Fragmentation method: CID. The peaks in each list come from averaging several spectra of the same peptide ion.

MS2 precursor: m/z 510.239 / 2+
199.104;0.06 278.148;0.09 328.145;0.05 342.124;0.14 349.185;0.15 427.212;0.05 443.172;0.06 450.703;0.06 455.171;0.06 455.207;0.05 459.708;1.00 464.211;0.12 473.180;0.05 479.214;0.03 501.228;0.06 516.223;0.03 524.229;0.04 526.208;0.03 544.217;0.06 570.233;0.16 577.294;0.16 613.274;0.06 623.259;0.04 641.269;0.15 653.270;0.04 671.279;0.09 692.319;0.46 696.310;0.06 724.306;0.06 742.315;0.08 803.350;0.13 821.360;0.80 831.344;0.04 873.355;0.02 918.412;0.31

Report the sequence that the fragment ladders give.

Precursor m/z 510.239 at 2+ works out to 1018.463 Da neutral mass.

y-ion ladder, read starting at the C-terminus, from H2O plus a proton (19.018):
y2 278.148: +259.130 = a gap, perhaps C + R, or K + M
y3 349.185: +71.037 = A
y4 464.211: +115.026 = D
y5 577.294: +113.083 = L/I
y6 692.319: +115.025 = D
y7 821.360: +129.041 = E
y8 918.412: +97.052 = P
Subtract the last y ion from the whole peptide (MH+): 101.06 = T

b ladder from the N-terminus, baseline proton = 1.007:
b2 199.104: +198.097 = a gap, perhaps P + T
b3 328.145: +129.041 = E
b4 443.172: +115.027 = D
b6 671.279: +228.107 = a gap, perhaps D + L/I, or E + V, or M + P
b7 742.315: +71.036 = A
b8 873.355: +131.040 = M
End of the b ladder to MH+ - H2O: 128.11 = K

Match = TPEDLDAMK, mass (calc.) = 1018.464 Da. The steps do not tell L from I, so the letters chosen there are not shown by the ladders.

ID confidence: near certain, 99%
Annotation:
y8++ 459.71
y7 821.36
y6 692.32
y8 918.41
internal PEDLD 570.23
y5 577.29
y3 349.19
internal PEDLDA 641.27
internal PED 342.12
y7-H2O 803.35
y4 464.21
b6 671.28
y2 278.15
b7 742.32
prec-H2O++ 501.23
b4 443.17
b7-H2O 724.31
b2 199.10
y8-H2O++ 450.70
internal EDLD 473.18
internal PEDL 455.21
b3 328.15
b6-H2O 653.27
b8 873.36